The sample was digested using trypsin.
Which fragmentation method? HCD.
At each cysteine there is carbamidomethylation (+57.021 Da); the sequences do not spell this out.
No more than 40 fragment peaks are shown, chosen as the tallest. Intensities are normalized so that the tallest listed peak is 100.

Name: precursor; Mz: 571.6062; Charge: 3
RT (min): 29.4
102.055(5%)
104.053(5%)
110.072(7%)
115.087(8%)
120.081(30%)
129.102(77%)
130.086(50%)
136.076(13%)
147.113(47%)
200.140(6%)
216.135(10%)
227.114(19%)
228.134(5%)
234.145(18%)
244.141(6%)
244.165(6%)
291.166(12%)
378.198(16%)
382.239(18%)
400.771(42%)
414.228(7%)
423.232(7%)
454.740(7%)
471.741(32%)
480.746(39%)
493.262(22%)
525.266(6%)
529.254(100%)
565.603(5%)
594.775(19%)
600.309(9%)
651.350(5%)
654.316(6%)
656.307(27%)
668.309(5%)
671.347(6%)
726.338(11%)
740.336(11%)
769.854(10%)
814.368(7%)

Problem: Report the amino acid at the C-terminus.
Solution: K = lysine.

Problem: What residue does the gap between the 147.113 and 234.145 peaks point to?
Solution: The difference is 87.032, which corresponds to serine (S), residue mass 87.032.

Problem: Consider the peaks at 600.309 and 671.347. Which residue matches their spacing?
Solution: A gap of 71.038 fits alanine (A), residue mass 71.037.

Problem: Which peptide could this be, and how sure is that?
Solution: SRGVEAARDN(deam)MFSGSK, probability 99%

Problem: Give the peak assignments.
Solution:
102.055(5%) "Imm-E"
104.053(5%) "Imm-M"
110.072(7%) "?"
115.087(8%) "?"
120.081(30%) "Imm-F"
129.102(77%) "y1-H2O"
130.086(50%) "y1-NH3"
136.076(13%) "?"
147.113(47%) "y1"
200.140(6%) "?"
216.135(10%) "y2-H2O"
227.114(19%) "b2-NH3"
228.134(5%) "?"
234.145(18%) "y2"
244.141(6%) "b2"
244.165(6%) "?"
291.166(12%) "y3"
378.198(16%) "y4"
382.239(18%) "?"
400.771(42%) "?"
414.228(7%) "b8^2"
423.232(7%) "?"
454.740(7%) "?"
471.741(32%) "b9^2"
480.746(39%) "?"
493.262(22%) "?"
525.266(6%) "y5"
529.254(100%) "b10^2"
565.603(5%) "precursor-H2O^3"
594.775(19%) "b11^2"
600.309(9%) "b6"
651.350(5%) "?"
654.316(6%) "b7-NH3"
656.307(27%) "y6"
668.309(5%) "b12^2"
671.347(6%) "b7"
726.338(11%) "y14-H2O^2"
740.336(11%) "b14^2"
769.854(10%) "?"
814.368(7%) "?"

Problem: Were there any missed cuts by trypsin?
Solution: Yes, 2: after R2 and R8.

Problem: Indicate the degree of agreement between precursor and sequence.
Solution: The theoretical m/z is 571.6055, which gives an error of +1.2 ppm.

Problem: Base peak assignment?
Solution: m/z: 529.254 | Ion: b10^2 | Description: the first 10 residues (SRGVEAARDN), charge 2+